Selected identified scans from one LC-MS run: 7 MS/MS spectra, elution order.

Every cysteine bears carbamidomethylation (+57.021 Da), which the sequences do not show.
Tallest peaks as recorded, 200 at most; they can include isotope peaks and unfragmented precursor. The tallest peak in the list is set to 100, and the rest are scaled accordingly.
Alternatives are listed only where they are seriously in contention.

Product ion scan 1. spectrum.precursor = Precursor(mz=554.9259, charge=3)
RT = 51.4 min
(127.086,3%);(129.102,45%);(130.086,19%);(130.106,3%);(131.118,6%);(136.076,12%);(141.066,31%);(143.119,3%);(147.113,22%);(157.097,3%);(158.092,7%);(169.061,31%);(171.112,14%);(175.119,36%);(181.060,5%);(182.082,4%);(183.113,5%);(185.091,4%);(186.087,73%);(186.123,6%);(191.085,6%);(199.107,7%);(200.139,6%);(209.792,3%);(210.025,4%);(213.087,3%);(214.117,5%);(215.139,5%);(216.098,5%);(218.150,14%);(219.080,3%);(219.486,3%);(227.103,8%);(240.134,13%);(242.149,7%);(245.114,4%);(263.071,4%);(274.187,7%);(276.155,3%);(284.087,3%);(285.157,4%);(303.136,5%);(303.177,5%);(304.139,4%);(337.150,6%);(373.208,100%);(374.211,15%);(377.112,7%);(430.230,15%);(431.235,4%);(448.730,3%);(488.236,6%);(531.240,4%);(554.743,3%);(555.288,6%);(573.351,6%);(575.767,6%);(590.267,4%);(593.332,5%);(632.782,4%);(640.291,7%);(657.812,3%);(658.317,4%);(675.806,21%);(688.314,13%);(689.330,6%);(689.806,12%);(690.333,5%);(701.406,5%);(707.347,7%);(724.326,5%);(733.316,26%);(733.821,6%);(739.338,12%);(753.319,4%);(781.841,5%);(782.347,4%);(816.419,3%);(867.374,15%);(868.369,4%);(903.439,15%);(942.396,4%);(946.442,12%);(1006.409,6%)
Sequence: ANVNDM[Oxidation]VSKAEDPEK
Estimated confidence: 0.99
Calculated mass: 1661.7567 Da
Error: -0.5 ppm
Explained intensity: 53%
Assignments: 129.102 (y1-H2O), 130.086 (y1-NH3), 130.106 (y1-H2O M+1), 147.113 (y1), 158.092 (a2), 169.061 (b2-NH3), 185.091 (int DP-CO), 186.087 (b2), 186.123 (int NV-CO), 199.107 (int PE-CO), 200.139 (int KA), 213.087 (int DP), 214.117 (int NV), 227.103 (int PE), 263.071 (int DM[Oxidation]), 276.155 (y2), 285.157 (b3), 373.208 (y3), 374.211 (y3 M+1), 377.112 (int NDM[Oxidation]), 488.236 (y4), 632.782 (y11^2), 657.812 (y12-CH4SO^2), 658.317 (y12-CH4SO^2 M+1), 688.314 (y6), 689.806 (y12^2), 707.347 (y13-CH4SO^2), 739.338 (y13^2), 816.419 (y7), 903.439 (y8)

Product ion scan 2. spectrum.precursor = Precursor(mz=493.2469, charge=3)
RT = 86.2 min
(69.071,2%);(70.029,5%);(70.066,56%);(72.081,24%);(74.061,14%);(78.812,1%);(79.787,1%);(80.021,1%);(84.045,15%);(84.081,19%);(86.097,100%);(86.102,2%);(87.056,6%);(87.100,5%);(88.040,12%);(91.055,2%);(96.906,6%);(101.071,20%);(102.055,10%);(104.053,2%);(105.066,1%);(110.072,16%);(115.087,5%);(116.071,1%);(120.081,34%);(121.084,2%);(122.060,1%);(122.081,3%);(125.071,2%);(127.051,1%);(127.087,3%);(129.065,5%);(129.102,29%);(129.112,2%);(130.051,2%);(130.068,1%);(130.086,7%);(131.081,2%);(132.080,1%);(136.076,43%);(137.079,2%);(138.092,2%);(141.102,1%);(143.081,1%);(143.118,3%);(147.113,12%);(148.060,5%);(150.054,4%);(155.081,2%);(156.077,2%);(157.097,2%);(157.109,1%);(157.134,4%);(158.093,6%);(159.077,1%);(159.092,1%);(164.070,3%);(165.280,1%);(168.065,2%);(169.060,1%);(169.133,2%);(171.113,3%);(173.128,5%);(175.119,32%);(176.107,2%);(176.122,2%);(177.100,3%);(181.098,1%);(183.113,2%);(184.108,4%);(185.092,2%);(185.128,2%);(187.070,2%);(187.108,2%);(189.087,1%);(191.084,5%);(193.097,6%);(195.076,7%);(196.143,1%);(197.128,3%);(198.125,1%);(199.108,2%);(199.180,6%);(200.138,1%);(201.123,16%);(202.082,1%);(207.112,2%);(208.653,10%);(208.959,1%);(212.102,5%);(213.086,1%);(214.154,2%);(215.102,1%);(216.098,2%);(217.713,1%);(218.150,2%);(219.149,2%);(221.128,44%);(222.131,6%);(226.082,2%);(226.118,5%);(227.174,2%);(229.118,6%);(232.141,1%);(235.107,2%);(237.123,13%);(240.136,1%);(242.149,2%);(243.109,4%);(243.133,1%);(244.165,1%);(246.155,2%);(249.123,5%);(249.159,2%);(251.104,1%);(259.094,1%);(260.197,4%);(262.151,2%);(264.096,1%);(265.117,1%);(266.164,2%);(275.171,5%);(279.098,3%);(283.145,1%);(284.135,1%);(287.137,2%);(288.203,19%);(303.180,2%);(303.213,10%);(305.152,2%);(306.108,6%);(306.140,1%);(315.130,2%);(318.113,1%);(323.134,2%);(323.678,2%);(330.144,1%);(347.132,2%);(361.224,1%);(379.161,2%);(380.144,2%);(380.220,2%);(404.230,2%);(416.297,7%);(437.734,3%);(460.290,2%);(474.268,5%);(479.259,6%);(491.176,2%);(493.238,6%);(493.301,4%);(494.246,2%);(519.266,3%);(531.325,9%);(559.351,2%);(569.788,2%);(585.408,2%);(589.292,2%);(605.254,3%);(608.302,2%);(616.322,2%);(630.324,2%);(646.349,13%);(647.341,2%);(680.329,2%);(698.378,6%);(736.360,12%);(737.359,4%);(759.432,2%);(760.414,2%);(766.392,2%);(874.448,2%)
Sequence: NPQTYDLDDLKR
Estimated confidence: 0.99
Calculated mass: 1476.7209 Da
Error: -1.4 ppm
Explained intensity: 44%
Assignments: 70.066 (imm(P)), 74.061 (imm(T)), 84.045 (imm(Q-NH3)), 84.081 (imm(K-NH3)), 86.097 (imm(L/I)), 87.056 (a1), 87.100 (imm(L/I) M+1), 88.040 (imm(D)), 101.071 (imm(Q)), 129.112 (imm(R)), 136.076 (imm(Y)), 137.079 (imm(Y) M+1), 157.109 (y1-H2O), 158.093 (y1-NH3), 175.119 (y1), 176.122 (y1 M+1), 184.108 (a2), 195.076 (b2-NH3), 200.138 (y3-NH3^2), 208.653 (y3^2), 212.102 (b2), 266.164 (y4^2), 303.213 (y2), 323.134 (b3-NH3), 323.678 (y5^2), 380.144 (int TYD), 380.220 (y6^2), 416.297 (y3), 437.734 (y7^2), 519.266 (y8^2), 531.325 (y4), 569.788 (y9^2), 605.254 (int PQTYD), 646.349 (y5), 759.432 (y6), 874.448 (y7)
Looks chimeric with: TFGAEGFGAK [z=2] - 147.113 (y1), 218.150 (y2), 249.123 (b2), 275.171 (y3), 479.259 (y5), 608.302 (y6), 736.360 (y8)

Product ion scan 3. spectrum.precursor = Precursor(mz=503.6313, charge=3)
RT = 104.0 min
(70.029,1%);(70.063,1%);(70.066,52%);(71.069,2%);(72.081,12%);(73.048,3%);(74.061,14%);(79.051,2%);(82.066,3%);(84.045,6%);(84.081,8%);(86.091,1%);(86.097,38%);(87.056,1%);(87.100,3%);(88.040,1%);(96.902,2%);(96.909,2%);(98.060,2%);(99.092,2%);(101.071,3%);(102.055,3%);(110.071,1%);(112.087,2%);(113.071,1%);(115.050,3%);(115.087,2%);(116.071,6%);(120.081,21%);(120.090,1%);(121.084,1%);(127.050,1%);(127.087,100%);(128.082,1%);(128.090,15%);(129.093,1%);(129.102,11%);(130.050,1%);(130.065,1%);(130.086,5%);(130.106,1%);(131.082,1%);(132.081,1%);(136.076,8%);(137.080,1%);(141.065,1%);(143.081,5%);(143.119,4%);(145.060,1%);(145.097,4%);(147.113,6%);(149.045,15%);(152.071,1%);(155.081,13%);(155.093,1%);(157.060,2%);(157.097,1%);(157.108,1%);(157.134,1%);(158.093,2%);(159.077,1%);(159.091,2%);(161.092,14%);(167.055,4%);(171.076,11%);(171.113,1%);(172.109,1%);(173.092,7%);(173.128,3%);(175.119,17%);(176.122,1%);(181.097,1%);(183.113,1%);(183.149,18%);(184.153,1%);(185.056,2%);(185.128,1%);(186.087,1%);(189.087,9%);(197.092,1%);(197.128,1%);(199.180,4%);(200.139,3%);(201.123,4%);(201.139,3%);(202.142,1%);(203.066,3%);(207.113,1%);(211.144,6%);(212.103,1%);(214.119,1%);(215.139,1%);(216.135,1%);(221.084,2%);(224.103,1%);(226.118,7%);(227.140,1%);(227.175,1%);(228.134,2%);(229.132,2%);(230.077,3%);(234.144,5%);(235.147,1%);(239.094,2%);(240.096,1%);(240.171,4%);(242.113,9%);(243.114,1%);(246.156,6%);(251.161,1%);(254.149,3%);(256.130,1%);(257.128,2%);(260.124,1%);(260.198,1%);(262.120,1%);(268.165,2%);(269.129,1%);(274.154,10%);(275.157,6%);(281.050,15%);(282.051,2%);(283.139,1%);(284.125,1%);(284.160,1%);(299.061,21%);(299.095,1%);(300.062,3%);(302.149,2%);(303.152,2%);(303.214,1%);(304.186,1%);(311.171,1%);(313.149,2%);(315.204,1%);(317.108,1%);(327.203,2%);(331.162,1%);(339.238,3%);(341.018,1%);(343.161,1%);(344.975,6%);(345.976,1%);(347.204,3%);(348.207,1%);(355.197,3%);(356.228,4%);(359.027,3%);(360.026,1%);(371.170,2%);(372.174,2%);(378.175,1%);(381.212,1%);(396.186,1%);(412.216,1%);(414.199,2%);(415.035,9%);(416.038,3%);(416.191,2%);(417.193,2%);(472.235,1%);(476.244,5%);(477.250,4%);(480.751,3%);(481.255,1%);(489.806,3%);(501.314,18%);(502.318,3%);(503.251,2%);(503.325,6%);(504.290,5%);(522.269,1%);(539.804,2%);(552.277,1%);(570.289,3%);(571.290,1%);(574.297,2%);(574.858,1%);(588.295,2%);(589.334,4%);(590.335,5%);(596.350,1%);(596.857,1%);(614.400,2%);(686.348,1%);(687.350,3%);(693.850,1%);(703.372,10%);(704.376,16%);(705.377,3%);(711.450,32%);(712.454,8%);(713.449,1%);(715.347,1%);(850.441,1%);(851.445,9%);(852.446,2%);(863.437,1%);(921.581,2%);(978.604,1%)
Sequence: TSATAVGPIPLPTKR
Estimated confidence: 0.99
Calculated mass: 1507.8722 Da
Error: -0.1 ppm
Explained intensity: 33%
Assignments: 70.066 (imm(P)), 71.069 (imm(P) M+1), 72.081 (imm(V)), 74.061 (a1), 84.081 (imm(K-NH3)), 86.097 (imm(L/I)), 87.100 (imm(L/I) M+1), 112.087 (imm(R-NH3)), 157.108 (y1-H2O), 158.093 (y1-NH3), 161.092 (a2), 171.076 (b2-H2O), 175.119 (y1), 176.122 (y1 M+1), 189.087 (b2), 228.134 (int AVG), 242.113 (b3-H2O), 243.114 (b3-H2O M+1), 251.161 (y4^2), 254.149 (int VGP), 260.124 (b3), 268.165 (int GPI), 303.214 (y2), 327.203 (int PTK), 331.162 (int SATA), 343.161 (b4-H2O), 356.228 (y6^2), 414.199 (b5-H2O), 489.806 (y9^2), 501.314 (y4), 502.318 (y4 M+1), 570.289 (b7-H2O), 571.290 (b7-H2O M+1), 574.858 (y11^2), 588.295 (b7), 614.400 (y5), 711.450 (y6), 712.454 (y6 M+1), 921.581 (y8), 978.604 (y9)

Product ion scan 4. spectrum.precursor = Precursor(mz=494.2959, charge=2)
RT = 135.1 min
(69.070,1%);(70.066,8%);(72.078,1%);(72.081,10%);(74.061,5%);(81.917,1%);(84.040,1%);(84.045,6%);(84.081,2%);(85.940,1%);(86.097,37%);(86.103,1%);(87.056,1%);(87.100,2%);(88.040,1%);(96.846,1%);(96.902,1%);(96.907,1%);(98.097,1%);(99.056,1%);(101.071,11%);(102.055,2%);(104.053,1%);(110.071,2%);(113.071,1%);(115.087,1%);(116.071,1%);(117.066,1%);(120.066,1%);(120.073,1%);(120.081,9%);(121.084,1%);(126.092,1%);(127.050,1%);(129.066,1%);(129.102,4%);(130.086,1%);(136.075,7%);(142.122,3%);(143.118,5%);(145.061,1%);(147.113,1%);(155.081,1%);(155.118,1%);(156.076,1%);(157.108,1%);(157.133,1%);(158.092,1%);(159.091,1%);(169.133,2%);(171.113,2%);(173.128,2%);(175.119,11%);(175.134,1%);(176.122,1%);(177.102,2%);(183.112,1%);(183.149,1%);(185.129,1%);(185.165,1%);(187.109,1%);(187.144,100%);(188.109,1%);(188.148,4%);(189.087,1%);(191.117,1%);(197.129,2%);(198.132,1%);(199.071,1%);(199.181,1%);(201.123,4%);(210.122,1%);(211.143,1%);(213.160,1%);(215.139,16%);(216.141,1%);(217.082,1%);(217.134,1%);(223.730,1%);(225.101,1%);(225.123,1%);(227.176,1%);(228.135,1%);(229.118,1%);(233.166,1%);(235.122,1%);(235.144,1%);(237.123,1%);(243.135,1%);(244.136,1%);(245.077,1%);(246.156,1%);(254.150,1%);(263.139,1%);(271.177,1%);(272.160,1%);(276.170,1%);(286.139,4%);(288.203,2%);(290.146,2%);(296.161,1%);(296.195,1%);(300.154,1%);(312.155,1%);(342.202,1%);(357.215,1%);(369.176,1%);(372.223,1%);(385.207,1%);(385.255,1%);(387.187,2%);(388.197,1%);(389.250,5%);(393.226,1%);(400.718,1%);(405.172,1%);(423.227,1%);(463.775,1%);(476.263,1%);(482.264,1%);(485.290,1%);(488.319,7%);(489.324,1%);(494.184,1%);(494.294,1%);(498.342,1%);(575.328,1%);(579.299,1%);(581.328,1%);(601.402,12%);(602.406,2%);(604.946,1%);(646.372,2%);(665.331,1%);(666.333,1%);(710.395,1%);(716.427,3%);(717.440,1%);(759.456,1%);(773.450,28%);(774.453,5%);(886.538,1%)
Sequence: TLGDLVTLR
Estimated confidence: 0.99
Calculated mass: 986.5760 Da
Error: +1.2 ppm
Explained intensity: 74%
Assignments: 72.081 (imm(V)), 74.061 (a1), 86.097 (imm(L/I)), 87.100 (imm(L/I) M+1), 88.040 (imm(D)), 143.118 (int LG-CO), 157.108 (y1-H2O), 158.092 (y1-NH3), 171.113 (int LG), 173.128 (int VT-CO), 175.119 (y1), 176.122 (y1 M+1), 183.112 (int VT-H2O), 185.165 (int LV-CO), 187.144 (a2), 188.148 (a2 M+1), 197.129 (b2-H2O), 198.132 (b2-H2O M+1), 201.123 (int VT), 213.160 (int LV), 215.139 (b2), 216.141 (b2 M+1), 229.118 (int DL), 254.150 (b3-H2O), 271.177 (y2-NH3), 272.160 (b3), 286.139 (int LGD), 288.203 (y2), 369.176 (b4-H2O), 372.223 (y3-NH3), 385.207 (int GDLV), 387.187 (b4), 389.250 (y3), 482.264 (b5-H2O), 485.290 (p-H2O^2), 488.319 (y4), 489.324 (y4 M+1), 494.294 (p^2), 581.328 (b6-H2O), 601.402 (y5), 602.406 (y5 M+1), 716.427 (y6), 773.450 (y7), 774.453 (y7 M+1), 886.538 (y8)

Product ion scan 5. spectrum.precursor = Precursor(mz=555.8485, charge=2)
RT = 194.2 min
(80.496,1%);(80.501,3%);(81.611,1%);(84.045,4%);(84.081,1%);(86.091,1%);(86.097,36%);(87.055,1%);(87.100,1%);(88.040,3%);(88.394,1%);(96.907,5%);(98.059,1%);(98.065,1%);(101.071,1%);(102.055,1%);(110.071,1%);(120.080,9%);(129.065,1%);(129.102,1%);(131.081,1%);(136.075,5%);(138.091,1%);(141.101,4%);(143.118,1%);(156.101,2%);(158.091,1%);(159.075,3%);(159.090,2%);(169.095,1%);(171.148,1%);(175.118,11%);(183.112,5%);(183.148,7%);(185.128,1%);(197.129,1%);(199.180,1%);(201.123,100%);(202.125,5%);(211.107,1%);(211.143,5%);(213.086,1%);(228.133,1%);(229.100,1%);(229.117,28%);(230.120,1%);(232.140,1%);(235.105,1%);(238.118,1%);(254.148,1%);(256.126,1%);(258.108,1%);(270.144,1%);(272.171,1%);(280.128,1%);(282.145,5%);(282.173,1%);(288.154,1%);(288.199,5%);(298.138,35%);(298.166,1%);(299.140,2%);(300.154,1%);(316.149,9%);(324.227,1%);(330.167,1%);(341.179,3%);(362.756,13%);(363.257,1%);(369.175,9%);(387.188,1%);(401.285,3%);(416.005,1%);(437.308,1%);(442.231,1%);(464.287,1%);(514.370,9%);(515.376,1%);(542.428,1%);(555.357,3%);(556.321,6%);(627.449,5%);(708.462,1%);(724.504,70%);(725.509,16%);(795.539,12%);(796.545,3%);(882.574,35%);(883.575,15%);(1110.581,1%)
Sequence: DLSAPILLLR
Estimated confidence: 0.99
Calculated mass: 1109.6808 Da
Error: +1.4 ppm
Explained intensity: 84%
Assignments: 86.097 (imm(L/I)), 87.100 (imm(L/I) M+1), 88.040 (a1), 131.081 (int SA-CO), 141.101 (int AP-CO), 158.091 (y1-NH3), 159.075 (int SA), 169.095 (int AP), 175.118 (y1), 183.148 (int PI-CO), 201.123 (a2), 202.125 (a2 M+1), 211.107 (b2-H2O), 211.143 (int PI), 229.117 (b2), 230.120 (b2 M+1), 238.118 (int SAP-H2O), 256.126 (int SAP), 288.154 (a3), 288.199 (y2), 298.138 (b3-H2O), 299.140 (b3-H2O M+1), 316.149 (b3), 324.227 (int PIL), 362.756 (y6^2), 363.257 (y6^2 M+1), 369.175 (b4-H2O), 387.188 (b4), 401.285 (y3), 437.308 (int PILL), 514.370 (y4), 515.376 (y4 M+1), 627.449 (y5), 724.504 (y6), 725.509 (y6 M+1), 795.539 (y7), 796.545 (y7 M+1), 882.574 (y8), 883.575 (y8 M+1)

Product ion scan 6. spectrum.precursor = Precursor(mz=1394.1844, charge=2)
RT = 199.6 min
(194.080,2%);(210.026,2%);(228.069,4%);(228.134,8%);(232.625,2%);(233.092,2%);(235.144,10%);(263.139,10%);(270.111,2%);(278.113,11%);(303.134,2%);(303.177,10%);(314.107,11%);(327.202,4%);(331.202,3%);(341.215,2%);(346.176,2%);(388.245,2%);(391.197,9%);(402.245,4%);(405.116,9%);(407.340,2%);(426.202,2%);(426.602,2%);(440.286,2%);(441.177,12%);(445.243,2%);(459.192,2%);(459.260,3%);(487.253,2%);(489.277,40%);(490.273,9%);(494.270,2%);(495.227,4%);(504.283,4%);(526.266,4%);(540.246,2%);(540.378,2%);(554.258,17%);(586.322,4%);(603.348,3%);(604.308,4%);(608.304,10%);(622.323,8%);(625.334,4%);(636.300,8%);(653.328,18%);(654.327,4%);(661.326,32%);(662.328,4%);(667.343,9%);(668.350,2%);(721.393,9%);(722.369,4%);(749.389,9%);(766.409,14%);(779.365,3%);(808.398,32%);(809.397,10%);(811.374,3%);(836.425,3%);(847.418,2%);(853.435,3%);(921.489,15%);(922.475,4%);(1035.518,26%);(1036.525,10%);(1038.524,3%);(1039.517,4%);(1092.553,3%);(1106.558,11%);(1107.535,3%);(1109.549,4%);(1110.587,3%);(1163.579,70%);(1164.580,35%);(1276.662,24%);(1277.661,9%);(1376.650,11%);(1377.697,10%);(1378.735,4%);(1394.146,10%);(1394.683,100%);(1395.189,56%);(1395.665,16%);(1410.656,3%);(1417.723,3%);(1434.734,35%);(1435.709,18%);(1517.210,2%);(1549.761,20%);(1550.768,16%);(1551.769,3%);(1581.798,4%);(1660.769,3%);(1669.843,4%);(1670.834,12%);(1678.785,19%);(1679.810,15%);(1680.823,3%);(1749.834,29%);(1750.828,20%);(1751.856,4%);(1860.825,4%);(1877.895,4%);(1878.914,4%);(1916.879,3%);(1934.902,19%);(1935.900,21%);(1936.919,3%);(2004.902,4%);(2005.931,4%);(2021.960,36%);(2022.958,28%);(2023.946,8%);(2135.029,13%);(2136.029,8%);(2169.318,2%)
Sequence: VYYNLLSGQAEDGTIGANLFGDSVQR
Estimated confidence: 0.99
Calculated mass: 2786.3511 Da
Error: +1.1 ppm
Explained intensity: 65%
Assignments: 228.134 (int NL), 235.144 (a2), 263.139 (b2), 278.113 (int YN), 303.177 (y2), 341.215 (int NLL), 391.197 (int YNL), 402.245 (y3), 426.202 (b3), 441.177 (int YYN), 489.277 (y4), 504.283 (int YNLL), 540.246 (b4), 554.258 (int YYNL), 604.308 (y5), 625.334 (a5), 636.300 (b5-NH3), 653.328 (b5), 654.327 (b5 M+1), 661.326 (y6), 662.328 (y6 M+1), 749.389 (b6-NH3), 766.409 (b6), 808.398 (y7), 809.397 (y7 M+1), 836.425 (b7-NH3), 853.435 (b7), 921.489 (y8), 1035.518 (y9), 1036.525 (y9 M+1), 1038.524 (b9), 1106.558 (y10), 1109.549 (b10), 1163.579 (y11), 1164.580 (y11 M+1), 1276.662 (y12), 1277.661 (y12 M+1), 1377.697 (y13), 1410.656 (b13), 1417.723 (y14-NH3), 1434.734 (y14), 1549.761 (y15), 1550.768 (y15 M+1), 1551.769 (y15 M+2), 1660.769 (y16-H2O), 1678.785 (y16), 1749.834 (y17), 1750.828 (y17 M+1), 1877.895 (y18), 1934.902 (y19), 1935.900 (y19 M+1), 1936.919 (y19 M+2), 2004.902 (y20-NH3), 2021.960 (y20), 2022.958 (y20 M+1), 2023.946 (y20 M+2), 2135.029 (y21), 2136.029 (y21 M+1)

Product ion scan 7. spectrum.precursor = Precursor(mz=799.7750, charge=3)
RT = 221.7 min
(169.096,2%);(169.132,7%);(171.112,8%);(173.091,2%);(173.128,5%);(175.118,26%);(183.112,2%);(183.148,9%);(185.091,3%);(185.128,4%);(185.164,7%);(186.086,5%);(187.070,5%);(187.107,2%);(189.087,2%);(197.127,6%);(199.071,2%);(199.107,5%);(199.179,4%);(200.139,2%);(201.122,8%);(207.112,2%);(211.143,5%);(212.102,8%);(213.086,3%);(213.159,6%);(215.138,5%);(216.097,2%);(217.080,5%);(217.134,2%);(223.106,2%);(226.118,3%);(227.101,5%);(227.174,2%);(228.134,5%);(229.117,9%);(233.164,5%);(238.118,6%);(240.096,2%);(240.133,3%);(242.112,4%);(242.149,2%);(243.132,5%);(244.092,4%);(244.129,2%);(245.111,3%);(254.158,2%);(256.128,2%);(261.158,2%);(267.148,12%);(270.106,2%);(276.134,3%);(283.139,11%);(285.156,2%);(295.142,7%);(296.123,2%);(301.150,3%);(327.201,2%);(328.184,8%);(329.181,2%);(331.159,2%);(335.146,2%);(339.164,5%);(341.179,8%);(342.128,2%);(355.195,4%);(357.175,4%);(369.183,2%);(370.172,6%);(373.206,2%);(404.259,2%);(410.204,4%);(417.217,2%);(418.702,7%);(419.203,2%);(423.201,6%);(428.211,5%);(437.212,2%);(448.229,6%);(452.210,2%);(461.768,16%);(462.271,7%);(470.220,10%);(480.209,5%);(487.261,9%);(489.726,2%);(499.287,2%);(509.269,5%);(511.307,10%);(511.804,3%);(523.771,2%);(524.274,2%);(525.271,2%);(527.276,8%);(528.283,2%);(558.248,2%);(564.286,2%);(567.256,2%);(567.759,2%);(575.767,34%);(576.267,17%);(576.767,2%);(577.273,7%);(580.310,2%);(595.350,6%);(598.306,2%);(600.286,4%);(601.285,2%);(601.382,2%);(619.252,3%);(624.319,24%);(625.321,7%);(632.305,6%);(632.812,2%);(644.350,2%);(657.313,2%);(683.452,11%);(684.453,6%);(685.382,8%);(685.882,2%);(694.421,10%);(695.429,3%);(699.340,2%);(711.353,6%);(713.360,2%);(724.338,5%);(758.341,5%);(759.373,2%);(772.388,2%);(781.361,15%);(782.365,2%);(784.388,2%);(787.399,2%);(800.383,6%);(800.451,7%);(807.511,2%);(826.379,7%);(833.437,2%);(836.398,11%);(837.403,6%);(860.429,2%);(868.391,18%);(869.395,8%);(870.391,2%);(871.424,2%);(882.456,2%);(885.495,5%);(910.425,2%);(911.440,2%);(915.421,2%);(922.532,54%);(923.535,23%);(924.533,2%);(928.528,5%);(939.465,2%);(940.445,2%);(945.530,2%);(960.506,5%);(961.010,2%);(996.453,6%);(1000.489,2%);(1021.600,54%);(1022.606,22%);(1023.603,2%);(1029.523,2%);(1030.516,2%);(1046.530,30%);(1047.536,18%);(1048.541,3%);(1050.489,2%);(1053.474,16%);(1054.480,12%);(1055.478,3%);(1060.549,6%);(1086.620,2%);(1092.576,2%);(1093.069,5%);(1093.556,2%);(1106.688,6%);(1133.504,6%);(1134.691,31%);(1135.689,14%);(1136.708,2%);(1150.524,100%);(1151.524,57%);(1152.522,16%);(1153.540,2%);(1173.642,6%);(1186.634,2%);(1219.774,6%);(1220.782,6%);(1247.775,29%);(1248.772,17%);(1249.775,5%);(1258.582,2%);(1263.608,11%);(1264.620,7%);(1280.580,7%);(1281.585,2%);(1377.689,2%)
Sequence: RPDLIVLDVILPGQSGFELCR
Estimated confidence: 0.90
Calculated mass: 2396.2886 Da
Error: +6.1 ppm
Explained intensity: 60%
Assignments: 175.118 (y1), 183.148 (int LP-CO), 185.091 (int PD-CO), 185.164 (int IV-CO), 186.086 (int GQ), 199.179 (int LI-CO), 201.122 (int DL-CO), 211.143 (int LP), 213.086 (int PD), 213.159 (int IV), 215.138 (int EL-CO), 216.097 (int QS), 227.174 (int LI), 229.117 (int DL), 243.132 (int EL), 254.158 (b2), 283.139 (int PGQ), 328.184 (int VLD), 335.146 (y2), 369.183 (b3), 370.172 (int PGQS), 404.259 (b7^2), 448.229 (y3), 461.768 (b8^2), 462.271 (b8^2 M+1), 489.726 (y8-H2O^2), 511.307 (b9^2), 511.804 (b9^2 M+1), 567.256 (y10-NH3^2), 567.759 (y10-NH3^2 M+1), 575.767 (y10^2), 576.267 (y10^2 M+1), 576.767 (y10^2 M+2), 595.350 (b5), 632.305 (y11^2), 632.812 (y11^2 M+1), 694.421 (b6), 695.429 (b6 M+1), 724.338 (y5), 781.361 (y6), 782.365 (y6 M+1), 807.511 (b7), 868.391 (y7), 869.395 (y7 M+1), 870.391 (y7 M+2), 922.532 (b8), 923.535 (b8 M+1), 924.533 (b8 M+2), 996.453 (y8), 1021.600 (b9), 1022.606 (b9 M+1), 1023.603 (b9 M+2), 1053.474 (y9), 1054.480 (y9 M+1), 1055.478 (y9 M+2), 1106.688 (a10), 1133.504 (y10-NH3), 1134.691 (b10), 1135.689 (b10 M+1), 1150.524 (y10), 1151.524 (y10 M+1), 1152.522 (y10 M+2), 1219.774 (a11), 1220.782 (a11 M+1), 1247.775 (b11), 1248.772 (b11 M+1), 1249.775 (b11 M+2), 1263.608 (y11), 1264.620 (y11 M+1)

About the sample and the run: Sample: Phormidium sp. OSCR. Experimental condition: material: cell pellet; treatment: 13C-bicarbonate (2% 13C); setting: stirred photobioreactor, 16:8 h light:dark. Digestion protease: trypsin. MS/MS on Q Exactive, fragmentation by HCD.